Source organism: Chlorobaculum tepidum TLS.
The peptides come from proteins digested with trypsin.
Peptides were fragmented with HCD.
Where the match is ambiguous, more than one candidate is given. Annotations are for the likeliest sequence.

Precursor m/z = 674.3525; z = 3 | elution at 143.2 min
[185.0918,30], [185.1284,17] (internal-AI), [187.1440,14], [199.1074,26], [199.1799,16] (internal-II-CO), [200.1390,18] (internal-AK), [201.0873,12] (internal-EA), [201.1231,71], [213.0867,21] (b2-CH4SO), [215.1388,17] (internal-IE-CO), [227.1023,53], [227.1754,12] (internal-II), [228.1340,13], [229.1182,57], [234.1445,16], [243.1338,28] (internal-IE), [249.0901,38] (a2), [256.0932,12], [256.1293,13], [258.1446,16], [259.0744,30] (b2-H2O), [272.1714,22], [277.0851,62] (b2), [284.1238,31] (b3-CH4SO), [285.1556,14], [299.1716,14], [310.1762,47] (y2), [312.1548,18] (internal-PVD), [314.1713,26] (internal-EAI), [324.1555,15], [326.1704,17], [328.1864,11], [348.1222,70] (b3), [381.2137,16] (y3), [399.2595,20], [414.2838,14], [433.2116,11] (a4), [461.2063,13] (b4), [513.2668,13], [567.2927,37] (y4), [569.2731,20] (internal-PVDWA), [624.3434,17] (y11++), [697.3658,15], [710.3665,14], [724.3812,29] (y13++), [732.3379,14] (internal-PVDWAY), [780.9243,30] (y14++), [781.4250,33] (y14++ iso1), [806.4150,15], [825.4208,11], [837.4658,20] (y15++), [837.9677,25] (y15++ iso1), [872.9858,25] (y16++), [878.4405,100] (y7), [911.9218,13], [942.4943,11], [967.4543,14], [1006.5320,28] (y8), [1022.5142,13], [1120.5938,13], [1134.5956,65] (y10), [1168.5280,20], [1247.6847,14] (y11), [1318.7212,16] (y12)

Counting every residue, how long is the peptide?
A total of 18 residues.

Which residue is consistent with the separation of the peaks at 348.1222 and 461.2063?
Measured gap 113.0841 versus residue mass 113.0841: a match to leucine or isoleucine (L/I).

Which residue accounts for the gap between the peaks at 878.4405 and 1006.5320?
With a residue mass of 128.0950, lysine (K) matches the gap of 128.0915.

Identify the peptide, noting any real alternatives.
1. M(ox)EAIIEALGAKPVDWAYK [99%]

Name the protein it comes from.
Heterodisulfide reductase, subunit C/succinate dehydrogenase, subunit C (CT1245, Q8KD12), residues 384 to 401.

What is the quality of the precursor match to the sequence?
Calculation gives m/z 674.3519, hence an error of +0.9 ppm.

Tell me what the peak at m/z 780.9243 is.
What appears at m/z 780.9243 is y14++, namely the last 14 residues (IEALGAKPVDWAYK), charge 2+.